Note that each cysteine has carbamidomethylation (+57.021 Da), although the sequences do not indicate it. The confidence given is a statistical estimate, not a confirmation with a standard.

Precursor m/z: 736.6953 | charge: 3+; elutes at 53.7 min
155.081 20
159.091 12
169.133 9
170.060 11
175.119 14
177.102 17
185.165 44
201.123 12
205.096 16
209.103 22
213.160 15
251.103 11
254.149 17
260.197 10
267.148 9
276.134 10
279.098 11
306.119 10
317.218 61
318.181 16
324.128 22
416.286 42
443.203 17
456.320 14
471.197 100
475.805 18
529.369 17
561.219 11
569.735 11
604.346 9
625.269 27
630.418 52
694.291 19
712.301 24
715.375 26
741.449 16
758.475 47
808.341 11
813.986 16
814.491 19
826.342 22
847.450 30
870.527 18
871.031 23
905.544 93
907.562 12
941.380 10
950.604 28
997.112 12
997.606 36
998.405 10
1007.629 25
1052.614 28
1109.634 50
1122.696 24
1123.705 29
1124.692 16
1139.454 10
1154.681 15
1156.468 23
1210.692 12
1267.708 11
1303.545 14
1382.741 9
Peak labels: int. PG 155.08, int. GF-CO 177.10, int. IV-CO 185.17, int. GF 205.10, b2+ 209.10, int. IV 213.16, y2+ 260.20, int. FQ 276.13, b3-H2O+ 306.12, y3+ 317.22, b3+ 324.13, y4+ 416.29, a4+ 443.20, b4+ 471.20, y5+ 529.37, b12-H2O++ 569.74, b6+ 625.27, y6+ 630.42, b7-H2O+ 694.29, b7+ 712.30, y7-NH3+ 741.45, y7+ 758.48, b8-H2O+ 808.34, b8+ 826.34, y8+ 905.54, b9+ 941.38, b10+ 998.41, y9+ 1052.61, y10+ 1109.63, b12-NH3+ 1139.45, b12+ 1156.47, y11+ 1210.69, y12+ 1267.71, b13+ 1303.55, y13+ 1382.74
Candidates:
* HADFPGSNN(deam)GTGFFQTIVGLK | 0.99
Elemental formula: C100H146N26O31
Calculated mass: 2207.0647 Da
Precursor error: -0.3 ppm
Share of listed intensity explained: 65%
Backbone bonds with an ion: 17 of 20
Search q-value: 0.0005
Neutral mass: 2207.064 Da
Stretches of unproven order: H1-A2, P5-G6, L20-K21

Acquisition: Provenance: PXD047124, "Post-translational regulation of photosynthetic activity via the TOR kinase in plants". The sample material stems from Nicotiana benthamiana. The sample: material: leaf; treatment: biotin labelling; time: 2 h; extract: streptavidin enrichment of biotinylated proteins. Peptides were generated by digestion with trypsin. MS instrument: Q Exactive | fragmentation: HCD.